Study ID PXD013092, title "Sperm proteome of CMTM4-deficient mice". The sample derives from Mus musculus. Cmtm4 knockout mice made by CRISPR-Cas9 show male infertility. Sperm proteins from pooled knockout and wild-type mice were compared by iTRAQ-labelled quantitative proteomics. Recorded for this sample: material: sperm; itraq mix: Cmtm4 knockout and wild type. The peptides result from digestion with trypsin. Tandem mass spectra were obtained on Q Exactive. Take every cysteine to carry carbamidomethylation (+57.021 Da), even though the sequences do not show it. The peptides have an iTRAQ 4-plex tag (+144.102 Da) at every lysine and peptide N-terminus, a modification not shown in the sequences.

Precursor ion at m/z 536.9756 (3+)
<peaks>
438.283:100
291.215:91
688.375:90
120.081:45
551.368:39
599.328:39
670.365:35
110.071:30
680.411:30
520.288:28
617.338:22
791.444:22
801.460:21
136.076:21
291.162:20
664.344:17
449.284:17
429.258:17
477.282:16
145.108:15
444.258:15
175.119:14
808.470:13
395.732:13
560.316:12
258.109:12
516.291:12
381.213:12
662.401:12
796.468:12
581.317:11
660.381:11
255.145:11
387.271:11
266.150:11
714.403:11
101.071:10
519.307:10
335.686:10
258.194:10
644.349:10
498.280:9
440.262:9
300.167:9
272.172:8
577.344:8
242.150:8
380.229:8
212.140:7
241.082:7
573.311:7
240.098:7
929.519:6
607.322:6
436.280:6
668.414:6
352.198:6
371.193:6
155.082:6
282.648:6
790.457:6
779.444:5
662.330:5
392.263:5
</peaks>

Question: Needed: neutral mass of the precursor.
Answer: 1607.905 Da = 3 × (m/z − 1.00728).

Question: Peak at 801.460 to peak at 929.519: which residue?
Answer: Difference 128.059, in line with glutamine (Q) (residue mass 128.059).

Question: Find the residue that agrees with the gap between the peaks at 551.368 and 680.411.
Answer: Between the peaks lies a gap of 129.043, matching glutamate (E), for which the residue mass is 129.043.

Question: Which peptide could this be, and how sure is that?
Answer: IGNSTAIQELFK
Chance of being right: 0.99

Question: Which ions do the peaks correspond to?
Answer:
- 101.07: imm Q
- 120.08: imm F
- 145.11: whole tag
- 240.10: internal QE-H2O
- 242.15: internal IQ
- 258.11: internal QE
- 258.19: b1
- 291.22: y1
- 371.19: internal IQE
- 395.73: y5-H2O++
- 429.26: b3
- 438.28: y2
- 498.28: b4-H2O
- 516.29: b4
- 551.37: y3
- 599.33: b5-H2O
- 617.34: b5
- 660.38: a6
- 662.40: y4-H2O
- 670.37: b6-H2O
- 680.41: y4
- 688.38: b6
- 790.46: y5-H2O
- 791.44: y5-NH3
- 801.46: b7
- 808.47: y5
- 929.52: b8

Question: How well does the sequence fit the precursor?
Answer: -4.8 ppm, based on a calculated m/z of 536.9782.

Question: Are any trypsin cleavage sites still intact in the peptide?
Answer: No missed sites.

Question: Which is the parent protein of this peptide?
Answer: Tubulin beta-3 chain (Tubb3, Q9ERD7), residues 368 to 379; number of other genes with the same peptide: 6.

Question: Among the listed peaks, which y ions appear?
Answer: y1, y2, y3, y4 and y5.